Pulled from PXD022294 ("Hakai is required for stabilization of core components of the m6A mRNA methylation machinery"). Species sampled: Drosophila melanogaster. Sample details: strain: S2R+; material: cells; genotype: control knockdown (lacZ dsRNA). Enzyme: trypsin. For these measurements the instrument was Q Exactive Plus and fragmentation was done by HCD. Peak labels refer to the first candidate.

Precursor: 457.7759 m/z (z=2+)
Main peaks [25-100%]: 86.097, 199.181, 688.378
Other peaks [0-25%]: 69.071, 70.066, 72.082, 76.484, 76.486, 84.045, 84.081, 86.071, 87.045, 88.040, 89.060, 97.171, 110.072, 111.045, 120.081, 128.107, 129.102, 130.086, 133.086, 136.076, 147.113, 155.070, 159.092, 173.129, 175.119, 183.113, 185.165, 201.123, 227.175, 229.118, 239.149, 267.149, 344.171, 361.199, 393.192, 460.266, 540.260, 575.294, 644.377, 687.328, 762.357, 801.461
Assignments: 175.119 = y1; 361.199 = y2; 460.266 = y3; 575.294 = y4; 688.378 = y5; 801.461 = y6; 227.175 = b2; 344.171 = y2-NH3; 199.181 = a2; 201.123 = internal-LD-CO; 229.118 = internal-LD; 72.082 = imm V; 86.097 = imm L/I; 88.040 = imm D; 159.092 = imm W
Matches:
1. ILLDVWR (firm)
Mods: none; Mass error: -1.4 ppm; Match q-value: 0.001; Protein match: DNA polymerase zeta catalytic subunit (PolZ1, Q9GSR1); Location: 1456-1462